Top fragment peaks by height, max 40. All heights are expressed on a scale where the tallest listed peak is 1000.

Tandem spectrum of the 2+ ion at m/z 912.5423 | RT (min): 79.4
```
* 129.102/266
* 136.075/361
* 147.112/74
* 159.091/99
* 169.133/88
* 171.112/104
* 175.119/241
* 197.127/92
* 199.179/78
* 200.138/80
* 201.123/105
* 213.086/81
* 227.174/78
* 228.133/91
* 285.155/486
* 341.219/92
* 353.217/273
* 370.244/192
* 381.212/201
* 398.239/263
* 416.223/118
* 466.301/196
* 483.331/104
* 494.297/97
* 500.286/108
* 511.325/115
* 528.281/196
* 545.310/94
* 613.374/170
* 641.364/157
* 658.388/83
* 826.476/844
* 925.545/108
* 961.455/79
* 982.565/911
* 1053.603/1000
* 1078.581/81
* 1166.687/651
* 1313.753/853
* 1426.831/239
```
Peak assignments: 175.119 -> y1 +R, 416.223 -> y4 +GPS, 826.476 -> y8, 925.545 -> y9 +V, 982.565 -> y10 +G, 1053.603 -> y11 +A, 1166.687 -> y12 +I, 1313.753 -> y13 +F, 1426.831 -> y14 +L, 171.112 -> b2 +LG, 285.155 -> b3 +N, 398.239 -> b4 +L, 511.325 -> b5 +L, 658.388 -> b6 +F, 381.212 -> b4-NH3, 494.297 -> b5-NH3, 641.364 -> b6-NH3, 370.244 -> a4, 483.331 -> a5, 169.133 -> internal-VP-CO, 197.127 -> internal-VP, 199.179 -> internal-LL-CO, 200.138 -> internal-NL-CO, 201.123 -> internal-VT, 227.174 -> internal-LL, 228.133 -> internal-NL, 341.219 -> internal-NLL, 353.217 -> internal-GVPV
Ranking:
  LGNLLFIAGVPVTLGPSR (near certain, 99%)
Monoisotopic mass: 1823.0669 Da
Matched intensity: 81%
Protein: Vesicle transport protein (PTTT1_LOCUS49688, A0A8J9SF36)
Residues the ladder does not order: L1-G2, P11-L14, G15-S17

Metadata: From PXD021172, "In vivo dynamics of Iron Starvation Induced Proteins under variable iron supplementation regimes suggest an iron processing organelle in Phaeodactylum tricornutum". The sample originates from Phaeodactylum tricornutum. Conditions of this sample: material: cells. The protease here was trypsin. Tandem mass spectra were obtained on Q Exactive Plus.